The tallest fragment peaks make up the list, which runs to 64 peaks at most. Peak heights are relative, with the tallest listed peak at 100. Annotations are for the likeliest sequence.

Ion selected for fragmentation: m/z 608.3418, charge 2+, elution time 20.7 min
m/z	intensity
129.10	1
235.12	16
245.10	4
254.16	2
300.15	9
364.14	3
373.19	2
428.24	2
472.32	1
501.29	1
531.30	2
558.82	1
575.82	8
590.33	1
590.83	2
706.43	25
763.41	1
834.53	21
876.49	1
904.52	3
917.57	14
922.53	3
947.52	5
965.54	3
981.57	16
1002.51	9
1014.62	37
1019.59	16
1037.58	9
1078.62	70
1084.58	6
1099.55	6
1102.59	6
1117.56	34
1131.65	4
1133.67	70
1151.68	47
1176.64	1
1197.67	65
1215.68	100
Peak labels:
ion	m/z
y4	472.32
y6	706.43
y7	834.53
y8	981.57
y9	1078.62
b2	235.12
b9	1084.58
y8-CH4SO	917.57
y9-CH4SO	1014.62
y9-NH3++	531.30
b3-H2O	364.14
prec	1215.68
int. PM(ox)K	373.19
Likeliest peptide: HPM(ox)KPHRLAL
Certainty: 0.99
Could also be: nothing close
Modifications: oxidation on M3; Calculated monoisotopic mass: 1214.6706 Da; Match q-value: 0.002; Species: Homo sapiens; Residues the ladder does not order: P5-H6, R7-A9

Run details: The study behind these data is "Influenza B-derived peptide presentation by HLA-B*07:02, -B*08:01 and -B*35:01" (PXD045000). The sample was prepared from Homo sapiens. Protease treatment was omitted before the peptides were measured. Instrument: Q Exactive.